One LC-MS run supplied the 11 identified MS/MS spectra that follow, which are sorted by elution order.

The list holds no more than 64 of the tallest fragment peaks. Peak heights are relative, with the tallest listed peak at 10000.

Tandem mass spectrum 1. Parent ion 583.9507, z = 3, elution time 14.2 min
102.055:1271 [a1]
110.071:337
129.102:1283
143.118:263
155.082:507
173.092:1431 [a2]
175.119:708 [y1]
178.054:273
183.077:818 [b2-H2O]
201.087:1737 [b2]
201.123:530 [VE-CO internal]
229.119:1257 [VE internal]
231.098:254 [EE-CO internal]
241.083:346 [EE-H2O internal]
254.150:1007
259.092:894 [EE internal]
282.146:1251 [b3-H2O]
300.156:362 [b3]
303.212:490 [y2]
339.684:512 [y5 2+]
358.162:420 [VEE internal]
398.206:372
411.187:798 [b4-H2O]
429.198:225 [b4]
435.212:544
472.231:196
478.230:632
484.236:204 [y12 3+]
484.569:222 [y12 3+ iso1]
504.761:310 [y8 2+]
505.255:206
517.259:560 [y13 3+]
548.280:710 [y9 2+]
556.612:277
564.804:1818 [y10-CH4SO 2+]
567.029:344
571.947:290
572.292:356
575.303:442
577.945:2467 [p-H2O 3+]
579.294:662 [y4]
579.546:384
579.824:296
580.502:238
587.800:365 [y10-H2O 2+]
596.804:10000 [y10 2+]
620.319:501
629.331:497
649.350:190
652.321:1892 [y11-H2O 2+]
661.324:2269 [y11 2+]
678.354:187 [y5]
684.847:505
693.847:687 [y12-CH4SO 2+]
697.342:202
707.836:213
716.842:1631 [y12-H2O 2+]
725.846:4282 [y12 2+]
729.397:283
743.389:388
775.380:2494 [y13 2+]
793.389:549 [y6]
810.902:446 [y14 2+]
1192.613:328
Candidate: EAVEEPSSKDVM(ox)EKR (confidence 0.99)
Backbone bonds with an ion: 12 of 14; Species: Homo sapiens; Measured neutral mass: 1748.830 Da

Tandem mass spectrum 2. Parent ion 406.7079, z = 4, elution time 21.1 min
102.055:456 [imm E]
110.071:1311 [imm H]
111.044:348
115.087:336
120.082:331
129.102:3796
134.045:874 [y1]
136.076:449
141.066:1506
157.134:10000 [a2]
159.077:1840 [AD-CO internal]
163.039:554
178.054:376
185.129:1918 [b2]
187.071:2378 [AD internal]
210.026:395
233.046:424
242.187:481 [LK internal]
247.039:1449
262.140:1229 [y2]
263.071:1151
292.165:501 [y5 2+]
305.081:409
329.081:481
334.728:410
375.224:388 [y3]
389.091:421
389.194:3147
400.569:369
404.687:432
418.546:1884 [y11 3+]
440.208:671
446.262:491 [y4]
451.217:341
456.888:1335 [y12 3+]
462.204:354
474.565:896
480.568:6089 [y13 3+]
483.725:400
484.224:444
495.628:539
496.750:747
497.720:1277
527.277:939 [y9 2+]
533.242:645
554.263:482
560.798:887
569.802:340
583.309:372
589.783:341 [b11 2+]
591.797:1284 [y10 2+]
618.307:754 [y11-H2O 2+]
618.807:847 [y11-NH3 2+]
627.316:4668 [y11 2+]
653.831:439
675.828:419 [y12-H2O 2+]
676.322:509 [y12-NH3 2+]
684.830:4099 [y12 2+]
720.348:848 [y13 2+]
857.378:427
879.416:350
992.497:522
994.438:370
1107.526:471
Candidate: AIADAEQRGEHALKD (confidence 0.99)
Backbone bonds with an ion: 10 of 14; Species: Homo sapiens; Measured neutral mass: 1622.802 Da

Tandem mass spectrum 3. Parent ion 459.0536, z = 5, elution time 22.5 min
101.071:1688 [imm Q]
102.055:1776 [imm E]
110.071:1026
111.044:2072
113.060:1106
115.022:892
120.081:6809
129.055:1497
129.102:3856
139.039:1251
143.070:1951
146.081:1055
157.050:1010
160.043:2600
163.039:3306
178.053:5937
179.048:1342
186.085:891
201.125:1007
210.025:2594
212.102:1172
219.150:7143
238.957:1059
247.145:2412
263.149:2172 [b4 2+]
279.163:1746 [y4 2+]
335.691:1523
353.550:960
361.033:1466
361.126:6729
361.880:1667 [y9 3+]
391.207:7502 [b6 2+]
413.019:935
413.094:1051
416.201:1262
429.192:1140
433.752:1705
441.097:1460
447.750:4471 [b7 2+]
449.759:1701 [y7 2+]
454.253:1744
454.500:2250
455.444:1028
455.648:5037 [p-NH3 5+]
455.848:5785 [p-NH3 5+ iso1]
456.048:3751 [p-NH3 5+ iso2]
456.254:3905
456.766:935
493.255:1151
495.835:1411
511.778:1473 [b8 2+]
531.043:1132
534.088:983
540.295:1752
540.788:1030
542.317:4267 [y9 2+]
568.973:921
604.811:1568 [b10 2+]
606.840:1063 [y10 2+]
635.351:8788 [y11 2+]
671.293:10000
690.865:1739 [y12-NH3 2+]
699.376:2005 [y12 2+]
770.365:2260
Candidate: RRPDQQLQGEGKIIDRRPE (confidence 0.90)
Backbone bonds with an ion: 8 of 18; Species: Homo sapiens; Measured neutral mass: 2290.232 Da

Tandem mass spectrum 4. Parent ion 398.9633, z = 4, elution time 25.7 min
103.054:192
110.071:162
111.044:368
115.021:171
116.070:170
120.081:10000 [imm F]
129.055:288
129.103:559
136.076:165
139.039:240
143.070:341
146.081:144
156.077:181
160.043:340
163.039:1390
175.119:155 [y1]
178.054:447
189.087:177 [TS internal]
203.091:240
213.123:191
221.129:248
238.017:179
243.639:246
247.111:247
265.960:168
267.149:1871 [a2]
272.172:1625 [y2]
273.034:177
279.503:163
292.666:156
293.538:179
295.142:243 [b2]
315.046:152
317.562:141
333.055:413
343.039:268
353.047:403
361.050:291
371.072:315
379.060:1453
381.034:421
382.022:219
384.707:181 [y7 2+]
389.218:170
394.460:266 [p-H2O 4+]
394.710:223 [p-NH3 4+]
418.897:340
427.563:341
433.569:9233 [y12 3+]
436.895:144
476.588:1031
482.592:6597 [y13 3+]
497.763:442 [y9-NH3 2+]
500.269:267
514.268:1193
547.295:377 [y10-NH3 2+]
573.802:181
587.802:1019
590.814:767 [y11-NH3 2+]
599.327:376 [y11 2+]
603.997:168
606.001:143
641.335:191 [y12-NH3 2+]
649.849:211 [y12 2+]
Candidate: FFTSVSRPGRGEPR (confidence 0.90)
Backbone bonds with an ion: 6 of 13; Species: Homo sapiens; Measured neutral mass: 1591.824 Da

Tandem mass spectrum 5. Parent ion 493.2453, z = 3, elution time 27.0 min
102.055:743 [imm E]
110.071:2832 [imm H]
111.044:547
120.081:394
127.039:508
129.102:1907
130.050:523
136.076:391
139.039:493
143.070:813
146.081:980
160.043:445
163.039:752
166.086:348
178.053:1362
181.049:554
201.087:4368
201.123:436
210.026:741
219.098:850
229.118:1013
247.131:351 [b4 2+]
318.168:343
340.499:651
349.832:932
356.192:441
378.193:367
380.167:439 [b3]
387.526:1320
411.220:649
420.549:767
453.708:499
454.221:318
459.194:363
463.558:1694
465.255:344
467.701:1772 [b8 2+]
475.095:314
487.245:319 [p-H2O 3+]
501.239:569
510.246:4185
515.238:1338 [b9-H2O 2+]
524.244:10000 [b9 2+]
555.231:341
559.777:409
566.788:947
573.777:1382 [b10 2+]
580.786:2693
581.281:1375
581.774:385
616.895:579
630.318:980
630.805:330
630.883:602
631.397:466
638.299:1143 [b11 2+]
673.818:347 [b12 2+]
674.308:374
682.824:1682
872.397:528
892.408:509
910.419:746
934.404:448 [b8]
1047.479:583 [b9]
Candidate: NQHLC(cam)GSHLVEAL (confidence 0.99)
Backbone bonds with an ion: 7 of 12; Measured neutral mass: 1476.714 Da

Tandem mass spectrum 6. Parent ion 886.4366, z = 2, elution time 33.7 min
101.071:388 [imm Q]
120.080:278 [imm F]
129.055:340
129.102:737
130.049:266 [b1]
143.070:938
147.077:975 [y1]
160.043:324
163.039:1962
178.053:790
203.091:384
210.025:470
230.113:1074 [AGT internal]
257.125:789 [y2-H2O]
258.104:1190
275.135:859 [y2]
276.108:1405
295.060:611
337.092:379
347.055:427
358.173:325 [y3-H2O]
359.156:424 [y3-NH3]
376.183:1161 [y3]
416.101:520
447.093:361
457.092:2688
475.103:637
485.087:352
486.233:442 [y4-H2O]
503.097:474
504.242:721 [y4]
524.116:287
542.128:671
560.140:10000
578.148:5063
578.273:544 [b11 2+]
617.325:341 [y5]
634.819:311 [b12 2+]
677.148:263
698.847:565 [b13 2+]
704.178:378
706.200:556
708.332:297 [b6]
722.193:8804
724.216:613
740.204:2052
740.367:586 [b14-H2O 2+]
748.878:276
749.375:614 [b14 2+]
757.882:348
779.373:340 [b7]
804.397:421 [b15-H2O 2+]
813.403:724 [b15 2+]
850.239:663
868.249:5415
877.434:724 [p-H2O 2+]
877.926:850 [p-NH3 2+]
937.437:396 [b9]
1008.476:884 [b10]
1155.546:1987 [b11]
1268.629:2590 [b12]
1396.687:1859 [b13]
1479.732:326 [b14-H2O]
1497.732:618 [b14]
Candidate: (ac)-SKPHSEAGTAFIQTQQ (confidence 0.99)
Backbone bonds with an ion: 10 of 15; Species: Homo sapiens; Measured neutral mass: 1770.859 Da

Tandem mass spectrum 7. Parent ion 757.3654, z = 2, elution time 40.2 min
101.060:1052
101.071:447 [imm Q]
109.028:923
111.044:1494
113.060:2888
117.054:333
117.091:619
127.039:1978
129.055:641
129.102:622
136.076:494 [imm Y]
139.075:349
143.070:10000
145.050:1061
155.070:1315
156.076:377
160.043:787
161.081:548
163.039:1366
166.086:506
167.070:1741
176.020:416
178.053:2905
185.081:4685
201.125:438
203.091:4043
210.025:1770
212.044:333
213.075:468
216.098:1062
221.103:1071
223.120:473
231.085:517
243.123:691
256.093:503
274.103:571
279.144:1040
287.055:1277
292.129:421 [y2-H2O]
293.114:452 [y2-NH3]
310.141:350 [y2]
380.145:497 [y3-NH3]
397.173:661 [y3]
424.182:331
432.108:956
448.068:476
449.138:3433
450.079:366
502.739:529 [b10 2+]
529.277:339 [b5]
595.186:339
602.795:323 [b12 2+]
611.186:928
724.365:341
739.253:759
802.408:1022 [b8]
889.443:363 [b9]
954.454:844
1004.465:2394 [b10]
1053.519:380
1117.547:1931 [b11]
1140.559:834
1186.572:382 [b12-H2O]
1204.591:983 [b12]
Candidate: ARDSVSSVSDISQY (confidence 0.90)
Backbone bonds with an ion: 6 of 13; Species: Homo sapiens; Measured neutral mass: 1512.716 Da

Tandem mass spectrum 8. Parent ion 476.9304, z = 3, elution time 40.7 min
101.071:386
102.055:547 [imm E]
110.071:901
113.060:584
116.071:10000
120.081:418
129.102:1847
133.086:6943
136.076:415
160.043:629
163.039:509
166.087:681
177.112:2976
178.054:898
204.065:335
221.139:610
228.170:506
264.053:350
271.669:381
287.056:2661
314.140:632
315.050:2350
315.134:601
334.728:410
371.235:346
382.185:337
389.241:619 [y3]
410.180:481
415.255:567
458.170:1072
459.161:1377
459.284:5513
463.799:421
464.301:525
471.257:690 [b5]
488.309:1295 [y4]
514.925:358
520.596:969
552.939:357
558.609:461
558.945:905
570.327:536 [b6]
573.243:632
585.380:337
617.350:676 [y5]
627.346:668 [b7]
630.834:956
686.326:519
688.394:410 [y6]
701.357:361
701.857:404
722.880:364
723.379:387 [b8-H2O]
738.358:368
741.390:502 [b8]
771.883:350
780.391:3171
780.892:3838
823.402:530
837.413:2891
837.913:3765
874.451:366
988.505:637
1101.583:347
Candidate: GGKLDVGNAEVKLE (confidence 0.90)
Backbone bonds with an ion: 7 of 13; Species: Homo sapiens; Measured neutral mass: 1427.769 Da

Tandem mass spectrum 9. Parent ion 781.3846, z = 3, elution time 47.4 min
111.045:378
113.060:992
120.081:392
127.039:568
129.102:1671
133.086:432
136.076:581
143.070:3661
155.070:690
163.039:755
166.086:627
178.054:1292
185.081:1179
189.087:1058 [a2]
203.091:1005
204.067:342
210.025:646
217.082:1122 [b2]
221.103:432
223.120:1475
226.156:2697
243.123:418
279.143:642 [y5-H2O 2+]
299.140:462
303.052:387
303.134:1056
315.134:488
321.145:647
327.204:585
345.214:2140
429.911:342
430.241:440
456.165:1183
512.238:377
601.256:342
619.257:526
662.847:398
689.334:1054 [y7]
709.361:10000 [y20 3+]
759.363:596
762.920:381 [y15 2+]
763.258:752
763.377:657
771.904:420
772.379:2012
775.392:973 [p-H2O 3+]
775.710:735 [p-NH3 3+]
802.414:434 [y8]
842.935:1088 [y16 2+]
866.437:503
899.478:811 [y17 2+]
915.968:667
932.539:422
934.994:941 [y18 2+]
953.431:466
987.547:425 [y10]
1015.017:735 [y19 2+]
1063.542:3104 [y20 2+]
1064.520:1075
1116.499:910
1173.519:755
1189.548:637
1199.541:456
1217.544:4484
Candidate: SEPC(cam)ALC(cam)SLHSIGKIGGAQNRS (confidence 0.90)
Backbone bonds with an ion: 9 of 21; Species: Homo sapiens; Measured neutral mass: 2341.132 Da

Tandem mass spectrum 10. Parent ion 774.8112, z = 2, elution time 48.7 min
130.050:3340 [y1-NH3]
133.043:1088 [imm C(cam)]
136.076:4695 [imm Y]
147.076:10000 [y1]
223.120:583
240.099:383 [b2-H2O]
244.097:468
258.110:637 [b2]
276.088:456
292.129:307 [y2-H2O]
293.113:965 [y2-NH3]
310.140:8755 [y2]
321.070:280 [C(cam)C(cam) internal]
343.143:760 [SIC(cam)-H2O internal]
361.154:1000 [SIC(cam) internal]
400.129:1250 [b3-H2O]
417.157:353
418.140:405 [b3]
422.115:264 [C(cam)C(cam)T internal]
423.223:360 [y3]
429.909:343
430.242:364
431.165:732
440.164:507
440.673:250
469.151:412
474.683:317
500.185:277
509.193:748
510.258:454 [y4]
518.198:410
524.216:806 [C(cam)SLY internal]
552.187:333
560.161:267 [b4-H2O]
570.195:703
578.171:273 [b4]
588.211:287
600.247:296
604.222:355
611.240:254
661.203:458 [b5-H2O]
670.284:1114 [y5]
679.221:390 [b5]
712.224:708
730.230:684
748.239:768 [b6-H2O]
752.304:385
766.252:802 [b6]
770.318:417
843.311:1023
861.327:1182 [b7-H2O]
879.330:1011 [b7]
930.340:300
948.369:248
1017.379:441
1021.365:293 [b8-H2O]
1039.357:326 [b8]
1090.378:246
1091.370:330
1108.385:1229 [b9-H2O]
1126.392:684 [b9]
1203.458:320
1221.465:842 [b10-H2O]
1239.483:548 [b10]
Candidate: EQC(cam)C(cam)TSIC(cam)SLYQ (confidence 0.99)
Backbone bonds with an ion: 10 of 11; Species: Homo sapiens; Measured neutral mass: 1547.608 Da

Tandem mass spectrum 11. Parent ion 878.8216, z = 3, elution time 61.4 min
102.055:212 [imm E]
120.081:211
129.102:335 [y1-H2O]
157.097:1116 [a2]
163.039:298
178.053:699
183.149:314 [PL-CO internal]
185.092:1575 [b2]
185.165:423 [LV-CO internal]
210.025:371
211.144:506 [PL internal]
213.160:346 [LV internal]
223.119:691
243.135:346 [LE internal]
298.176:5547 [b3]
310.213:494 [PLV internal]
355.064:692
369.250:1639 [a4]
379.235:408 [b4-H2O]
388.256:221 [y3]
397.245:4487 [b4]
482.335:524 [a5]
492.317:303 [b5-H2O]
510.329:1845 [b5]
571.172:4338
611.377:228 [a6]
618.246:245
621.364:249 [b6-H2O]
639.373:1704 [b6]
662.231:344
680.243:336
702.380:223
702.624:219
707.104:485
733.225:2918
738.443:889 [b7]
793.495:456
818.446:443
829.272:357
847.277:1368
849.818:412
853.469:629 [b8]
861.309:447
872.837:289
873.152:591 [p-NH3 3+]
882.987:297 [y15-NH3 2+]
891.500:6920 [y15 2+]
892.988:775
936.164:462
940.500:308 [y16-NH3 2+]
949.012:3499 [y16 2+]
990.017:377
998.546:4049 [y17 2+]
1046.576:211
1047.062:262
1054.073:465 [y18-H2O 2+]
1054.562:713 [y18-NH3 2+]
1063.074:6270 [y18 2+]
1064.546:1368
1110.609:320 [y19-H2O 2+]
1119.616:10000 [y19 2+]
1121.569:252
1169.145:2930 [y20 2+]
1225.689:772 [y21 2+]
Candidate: SPLVLEVDPNIQAVRTQEKEQIK (confidence 0.90)
Backbone bonds with an ion: 8 of 22; Species: Homo sapiens; Measured neutral mass: 2633.443 Da

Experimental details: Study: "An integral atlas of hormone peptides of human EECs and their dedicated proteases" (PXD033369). Organism: Homo sapiens. Lysates: urea lysis, methanol/chloroform peptide extraction; supernatants acidified. Reduction/alkylation, Oasis HLB SPE. Nano-LC C18 (Poroshell 50 cm), 95 min gradient, Orbitrap Exploris 480 DDA, stepped HCD. Recorded for this sample: genotype: CPE knockout. No protease was added before measurement. Spectrometer: Orbitrap Exploris 480.